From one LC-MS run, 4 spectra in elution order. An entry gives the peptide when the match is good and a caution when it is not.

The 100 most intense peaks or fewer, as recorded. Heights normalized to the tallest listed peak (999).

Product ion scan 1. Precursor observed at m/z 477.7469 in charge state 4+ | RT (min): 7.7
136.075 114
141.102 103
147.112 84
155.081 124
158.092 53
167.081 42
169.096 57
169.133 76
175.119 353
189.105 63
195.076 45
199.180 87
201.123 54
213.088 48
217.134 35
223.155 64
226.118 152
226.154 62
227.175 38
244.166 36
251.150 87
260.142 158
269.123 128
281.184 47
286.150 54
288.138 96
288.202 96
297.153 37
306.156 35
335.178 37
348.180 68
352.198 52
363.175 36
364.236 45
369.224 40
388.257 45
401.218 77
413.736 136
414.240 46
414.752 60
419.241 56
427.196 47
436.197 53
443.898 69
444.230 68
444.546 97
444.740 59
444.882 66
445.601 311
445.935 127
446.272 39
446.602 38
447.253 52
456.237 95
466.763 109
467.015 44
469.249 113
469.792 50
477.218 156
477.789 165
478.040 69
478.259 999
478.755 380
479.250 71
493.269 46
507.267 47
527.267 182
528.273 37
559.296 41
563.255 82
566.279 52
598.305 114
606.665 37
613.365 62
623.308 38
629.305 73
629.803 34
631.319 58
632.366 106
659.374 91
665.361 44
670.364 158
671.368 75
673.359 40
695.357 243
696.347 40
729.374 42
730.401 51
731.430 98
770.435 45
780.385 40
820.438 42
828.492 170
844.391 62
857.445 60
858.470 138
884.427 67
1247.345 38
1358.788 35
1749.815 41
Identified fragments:
175.119	y1 +R
456.237	y4 +GSH
527.267	y5 +A
598.305	y6 +A
695.357	y7 +P
348.180	y7²⁺
629.305	y13²⁺
288.138	b2 +C[+71.0371]L
401.218	b3 +L
507.267	b9²⁺
158.092	y1-NH3
730.401	b6-H2O
858.470	b8-H2O
260.142	a2
226.118	int(PAG)
297.153	int(PAAG)
306.156	int(HPA)
363.175	int(HPAG)
364.236	int(LLH)
419.241	int(LHPA)
563.255	int(PAGHAE)
528.273	y5 iso1
629.803	y13²⁺ iso1
Best match: C[+71.0371]LLLHPAGHAEPAAGSHR - more likely than not
Precursor neutral mass: 1906.958 Da

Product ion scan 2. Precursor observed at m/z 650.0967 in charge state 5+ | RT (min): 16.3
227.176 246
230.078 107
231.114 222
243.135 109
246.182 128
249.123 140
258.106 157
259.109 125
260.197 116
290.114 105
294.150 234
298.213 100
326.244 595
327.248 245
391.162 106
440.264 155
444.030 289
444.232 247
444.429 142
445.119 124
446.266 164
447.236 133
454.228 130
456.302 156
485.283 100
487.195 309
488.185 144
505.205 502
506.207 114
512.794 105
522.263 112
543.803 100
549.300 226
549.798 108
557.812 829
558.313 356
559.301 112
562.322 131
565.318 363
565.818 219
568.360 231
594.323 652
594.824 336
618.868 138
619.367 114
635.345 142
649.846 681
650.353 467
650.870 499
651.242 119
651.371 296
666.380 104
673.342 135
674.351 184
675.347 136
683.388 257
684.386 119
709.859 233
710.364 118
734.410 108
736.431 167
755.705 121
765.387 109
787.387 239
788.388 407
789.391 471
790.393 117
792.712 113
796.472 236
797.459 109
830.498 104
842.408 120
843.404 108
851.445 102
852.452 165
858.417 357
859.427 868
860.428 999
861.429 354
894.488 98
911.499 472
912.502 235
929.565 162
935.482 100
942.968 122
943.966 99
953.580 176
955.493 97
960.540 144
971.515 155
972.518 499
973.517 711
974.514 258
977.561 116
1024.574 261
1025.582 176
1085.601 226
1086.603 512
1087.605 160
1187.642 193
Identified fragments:
246.182	y2 +VK
440.264	y4 +GH
568.360	y5 +K
683.388	y6 +D
796.472	y7 +I
911.499	y8 +D
1024.574	y9 +L
512.794	y9²⁺
1187.642	y10 +Y
594.323	y10²⁺
709.859	y12²⁺ +GC[+71.0371]
942.968	y16²⁺
391.162	b3 +QFD
505.205	b4 +N
487.195	b4-H2O
488.185	b4-NH3
506.207	b4 iso1
594.824	y10²⁺ iso1
684.386	y6 iso1
710.364	y12²⁺ iso1
912.502	y8 iso1
1025.582	y9 iso1
Best match: QFDNYGEEFTMHDTIGC[+71.0371]YLDIDKGHVK - more likely than not
Precursor neutral mass: 3245.447 Da

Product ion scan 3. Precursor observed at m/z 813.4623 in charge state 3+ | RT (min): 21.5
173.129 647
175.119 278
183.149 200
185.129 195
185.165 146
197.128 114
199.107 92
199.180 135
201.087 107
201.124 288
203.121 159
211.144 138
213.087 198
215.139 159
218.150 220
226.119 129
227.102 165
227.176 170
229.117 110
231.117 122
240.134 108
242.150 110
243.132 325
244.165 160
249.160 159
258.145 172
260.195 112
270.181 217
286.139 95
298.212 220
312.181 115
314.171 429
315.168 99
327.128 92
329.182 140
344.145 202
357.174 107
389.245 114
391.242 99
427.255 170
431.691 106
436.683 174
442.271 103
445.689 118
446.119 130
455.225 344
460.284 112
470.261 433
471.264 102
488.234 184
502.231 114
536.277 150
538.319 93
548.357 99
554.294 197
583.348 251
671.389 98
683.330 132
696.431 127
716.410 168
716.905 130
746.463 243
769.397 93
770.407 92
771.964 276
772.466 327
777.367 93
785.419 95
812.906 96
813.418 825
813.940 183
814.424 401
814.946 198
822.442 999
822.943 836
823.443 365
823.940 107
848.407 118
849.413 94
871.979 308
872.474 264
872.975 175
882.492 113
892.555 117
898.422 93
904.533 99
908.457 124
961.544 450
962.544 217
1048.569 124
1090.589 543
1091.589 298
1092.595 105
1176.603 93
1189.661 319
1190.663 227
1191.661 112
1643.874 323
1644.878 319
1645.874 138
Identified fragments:
175.119	y1 +R
389.245	y3 +TL
746.463	y6 +PLF
904.533	y8 +GT
961.544	y9 +G
1090.589	y10 +E
1189.661	y11 +V
716.410	y14²⁺ +GGK
1643.874	y16 +PD
822.442	y16²⁺
871.979	y17²⁺ +V
270.181	b3 +GVI
470.261	b5 +EA
583.348	b6 +L
696.431	b7 +L
892.555	b9 +VP
286.139	int(VEG)
298.212	int(ALL)
314.171	int(IEA)
327.128	int(PDGG)
427.255	int(IEAL)
455.225	int(PDGGK)
554.294	int(PDGGKV)
471.264	b5 iso1
716.905	y14²⁺ iso1
822.943	y16²⁺ iso1
823.443	y16²⁺ iso2
823.940	y16²⁺ iso3
872.474	y17²⁺ iso1
872.975	y17²⁺ iso2
962.544	y9 iso1
1091.589	y10 iso1
1092.595	y10 iso2
1190.663	y11 iso1
1191.661	y11 iso2
1644.878	y16 iso1
1645.874	y16 iso2
Best match: GVIEALLVPDGGKVEGGTPLFTLR - almost certain
Elemental formula: C111H184N28O33; Precursor error: +2.9 ppm; Matched intensity: 49%; Precursor neutral mass: 2437.365 Da

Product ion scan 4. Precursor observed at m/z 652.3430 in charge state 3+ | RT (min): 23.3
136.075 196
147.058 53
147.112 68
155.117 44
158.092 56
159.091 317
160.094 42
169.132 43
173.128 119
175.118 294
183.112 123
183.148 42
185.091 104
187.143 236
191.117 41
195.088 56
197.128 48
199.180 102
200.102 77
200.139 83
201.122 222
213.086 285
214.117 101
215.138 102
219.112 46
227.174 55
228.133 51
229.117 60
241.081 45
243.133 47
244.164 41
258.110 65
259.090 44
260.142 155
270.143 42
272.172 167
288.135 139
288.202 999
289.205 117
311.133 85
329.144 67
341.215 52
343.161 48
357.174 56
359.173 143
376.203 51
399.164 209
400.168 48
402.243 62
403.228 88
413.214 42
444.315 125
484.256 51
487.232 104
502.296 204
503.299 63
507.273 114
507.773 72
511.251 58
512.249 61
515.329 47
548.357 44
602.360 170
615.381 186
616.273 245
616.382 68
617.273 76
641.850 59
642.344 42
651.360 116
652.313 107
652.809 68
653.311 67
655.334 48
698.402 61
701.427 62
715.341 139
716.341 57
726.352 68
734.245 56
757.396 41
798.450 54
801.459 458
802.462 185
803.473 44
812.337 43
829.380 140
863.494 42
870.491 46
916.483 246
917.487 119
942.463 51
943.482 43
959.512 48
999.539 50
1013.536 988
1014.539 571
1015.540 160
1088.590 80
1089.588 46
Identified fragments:
175.118	y1 +R
288.202	y2 +L
403.228	y3 +D
502.296	y4 +V
615.381	y5 +I
801.459	y6 +W
916.483	y7 +D
1013.536	y8 +P
507.273	y8²⁺
288.135	b2 +C[+71.0371]L
359.173	b3 +A
487.232	b4 +Q
616.273	b5 +E
715.341	b6 +V
829.380	b7 +N
942.463	b8 +I
158.092	y1-NH3
147.058	a1
260.142	a2
185.091	int(PD-CO)
200.102	int(AQ)
200.139	int(NI-CO)
201.122	int(EV-CO)
213.086	int(PD)
214.117	int(VN)
228.133	int(NI)
229.117	int(EV)
311.133	int(AQE-H2O)
329.144	int(AQE)
343.161	int(EVN)
357.174	int(QEV)
399.164	int(PDW)
512.249	int(IPDW)
159.091	imm. W
160.094	imm. W iso1
289.205	y2 iso1
400.168	int(PDW) iso1
503.299	y4 iso1
507.773	y8²⁺ iso1
616.382	y5 iso1
617.273	b5 iso1
716.341	b6 iso1
802.462	y6 iso1
917.487	y7 iso1
1014.539	y8 iso1
1015.540	y8 iso2
Best match: C[+71.0371]LAQEVNIPDWIVDLR - more likely than not
Precursor neutral mass: 1954.007 Da

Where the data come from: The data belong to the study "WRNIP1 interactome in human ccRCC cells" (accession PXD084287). The biological source of the sample is Homo sapiens. WRNIP1 was immunoprecipitated from human clear cell renal cell carcinoma 786-O cells, treated with the proteasome inhibitor MG132, to identify its binding partners by mass spectrometry. Conditions of this sample: strain: 786-O; material: cell lysate immunoprecipitate; health: clear cell renal cell carcinoma; treatment: MG132; time: 6 h; extract: anti-WRNIP1 immunoprecipitation. The proteins underwent trypsin digestion. Data were collected with HCD fragmentation on Q Exactive HF.